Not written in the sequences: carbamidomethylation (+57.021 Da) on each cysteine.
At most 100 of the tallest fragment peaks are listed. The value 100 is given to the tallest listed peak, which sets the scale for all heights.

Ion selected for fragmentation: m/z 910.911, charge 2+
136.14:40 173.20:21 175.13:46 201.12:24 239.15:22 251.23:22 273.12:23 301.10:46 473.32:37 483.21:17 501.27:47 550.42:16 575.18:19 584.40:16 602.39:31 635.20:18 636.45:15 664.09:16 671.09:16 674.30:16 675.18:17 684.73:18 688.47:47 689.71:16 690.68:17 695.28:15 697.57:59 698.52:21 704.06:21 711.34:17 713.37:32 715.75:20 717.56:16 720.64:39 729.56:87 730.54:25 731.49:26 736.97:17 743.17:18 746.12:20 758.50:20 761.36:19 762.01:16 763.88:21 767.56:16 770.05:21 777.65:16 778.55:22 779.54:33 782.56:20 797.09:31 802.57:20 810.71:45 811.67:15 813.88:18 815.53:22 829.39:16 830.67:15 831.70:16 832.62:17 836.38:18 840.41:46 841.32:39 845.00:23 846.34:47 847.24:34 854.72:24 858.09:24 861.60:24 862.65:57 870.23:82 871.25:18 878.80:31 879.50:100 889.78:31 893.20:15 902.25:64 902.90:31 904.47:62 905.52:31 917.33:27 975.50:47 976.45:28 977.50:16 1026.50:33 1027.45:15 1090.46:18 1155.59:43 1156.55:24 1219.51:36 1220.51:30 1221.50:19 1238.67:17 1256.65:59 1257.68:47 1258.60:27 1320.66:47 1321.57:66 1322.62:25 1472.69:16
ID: SLYHTEDAPQEM(+15.99)VER (confidence 0.99)
Modified residues: oxidation on M12; Chemical formula: C76H117N21O29S; Calculated monoisotopic mass: 1819.8047 Da; Intensity explained: 30%; Protein match: Eukaryotic translation initiation factor 3 subunit E (TIF3E1, Q9C5Z3); Organism: Arabidopsis thaliana; Precursor neutral mass: 1819.807 Da; Residues the ladder does not order: S1-L2, P9-E11, M12-E14
Ions assigned: 136.14 = immonium Y, 173.20 = a2, 175.13 = y1, 201.12 = b2, 473.32 = a4, 483.21 = b4-H2O, 501.27 = b4, 550.42 = y4, 602.39 = b5, 636.45 = b11 2+, 713.37 = b6-H2O, 729.56 = y12 2+, 731.49 = b6, 846.34 = b7, 902.25 = precursor-H2O 2+, 904.47 = y7, 905.52 = y7 M+1, 917.33 = b8, 975.50 = y8, 976.45 = y8 M+1, 1090.46 = y9, 1219.51 = y10, 1220.51 = y10 M+1, 1320.66 = y11

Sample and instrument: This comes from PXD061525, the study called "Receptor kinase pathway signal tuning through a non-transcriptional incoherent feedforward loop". Sample species: Arabidopsis thaliana. Experimental condition: treatment: mock; material: seedlings; time: 2 h treatment; extract: anti-GFP immunoprecipitate, MAKR5 gel band 60-100 kDa. Digestion protease: trypsin. Mass spectrometer used: Orbitrap Fusion. Fragment m/z values are accurate only to about 0.5.